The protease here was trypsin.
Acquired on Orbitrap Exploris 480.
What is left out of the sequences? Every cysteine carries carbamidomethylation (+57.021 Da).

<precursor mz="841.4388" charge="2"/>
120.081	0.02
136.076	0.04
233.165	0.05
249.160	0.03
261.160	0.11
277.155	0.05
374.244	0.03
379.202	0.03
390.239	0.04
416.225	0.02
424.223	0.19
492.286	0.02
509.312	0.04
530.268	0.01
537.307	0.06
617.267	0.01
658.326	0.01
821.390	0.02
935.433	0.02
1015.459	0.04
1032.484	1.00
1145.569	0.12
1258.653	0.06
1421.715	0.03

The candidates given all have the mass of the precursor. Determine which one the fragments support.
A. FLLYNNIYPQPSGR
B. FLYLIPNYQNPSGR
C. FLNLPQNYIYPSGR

B, i.e. FLYLIPNYQNPSGR.

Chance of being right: 99%
Fragment annotation: 416.225: y4, 530.268: y5 +N, 658.326: y6 +Q, 821.390: y7 +Y, 935.433: y8 +N, 1032.484: y9 +P, 1145.569: y10 +I, 1258.653: y11 +L, 1421.715: y12 +Y, 261.160: b2 +FL, 424.223: b3 +Y, 537.307: b4 +L, 1015.459: y9-NH3, 233.165: a2, 509.312: a4, 249.160: internal-LY-CO, 277.155: internal-LY, 390.239: internal-LYL, 617.267: internal-PNYQN, 120.081: imm(F), 136.076: imm(Y)